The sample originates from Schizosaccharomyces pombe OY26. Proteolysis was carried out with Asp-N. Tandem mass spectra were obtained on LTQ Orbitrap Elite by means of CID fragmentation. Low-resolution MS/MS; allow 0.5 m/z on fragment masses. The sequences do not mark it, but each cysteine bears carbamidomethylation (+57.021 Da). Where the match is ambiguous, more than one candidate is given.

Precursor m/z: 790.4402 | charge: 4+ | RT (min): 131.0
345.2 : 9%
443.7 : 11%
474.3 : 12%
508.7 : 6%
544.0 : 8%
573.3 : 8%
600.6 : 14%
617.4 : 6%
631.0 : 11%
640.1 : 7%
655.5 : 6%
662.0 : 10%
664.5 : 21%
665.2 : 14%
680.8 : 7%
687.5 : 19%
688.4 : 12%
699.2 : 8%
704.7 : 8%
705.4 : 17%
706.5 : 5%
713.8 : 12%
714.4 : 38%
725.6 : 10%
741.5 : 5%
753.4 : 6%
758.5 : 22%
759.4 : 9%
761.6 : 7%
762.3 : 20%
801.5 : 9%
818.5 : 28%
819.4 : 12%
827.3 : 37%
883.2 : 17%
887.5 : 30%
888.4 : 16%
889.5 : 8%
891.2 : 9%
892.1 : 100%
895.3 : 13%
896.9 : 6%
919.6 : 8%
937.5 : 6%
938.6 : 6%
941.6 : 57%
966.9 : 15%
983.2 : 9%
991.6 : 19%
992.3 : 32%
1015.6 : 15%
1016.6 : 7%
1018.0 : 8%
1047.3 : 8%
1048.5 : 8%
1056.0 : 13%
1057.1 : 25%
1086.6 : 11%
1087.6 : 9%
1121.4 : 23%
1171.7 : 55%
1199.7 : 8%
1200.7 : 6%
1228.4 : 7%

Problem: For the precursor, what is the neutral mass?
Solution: By the relation M = (m/z − 1.00728) × 4, M is 3157.732 Da.

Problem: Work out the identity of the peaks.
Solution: 345.2 y3 | 474.3 y4 | 544.0 y10²⁺ | 573.3 y5 | 600.6 y11²⁺ | 640.1 b11²⁺ | 664.5 y12²⁺ | 687.5 y6 | 705.4 b6 | 706.5 b6 M+1 | 714.4 y13²⁺ | 758.5 y7 | 759.4 y7 M+1 | 761.6 y14-H2O²⁺ | 818.5 b7 | 819.4 b7 M+1 | 827.3 y15²⁺ | 887.5 y8 | 888.4 y8 M+1 | 919.6 b8 | 941.6 y17²⁺ | 991.6 y18²⁺ | 1015.6 y9 | 1016.6 y9 M+1 | 1047.3 y19-H2O²⁺ | 1048.5 b9 | 1056.0 y19²⁺ | 1086.6 y10 | 1087.6 y10 M+1 | 1199.7 y11 | 1200.7 y11 M+1

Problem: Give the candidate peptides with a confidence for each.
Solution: DFSKNLITEETVELLVKLAKEANVEGLR, probability 99%

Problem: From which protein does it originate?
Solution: Glucose-6-phosphate isomerase (pgi1, P78917), residues 59 to 86.

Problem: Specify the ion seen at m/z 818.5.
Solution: The ion at m/z 818.5 is b7, corresponding to the first 7 residues (DFSKNLI), charge 1+.

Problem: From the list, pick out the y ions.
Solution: y3, y4, y5, y6, y7, y8, y9, y10, y11, y12, y13, y15, y17, y18 and y19.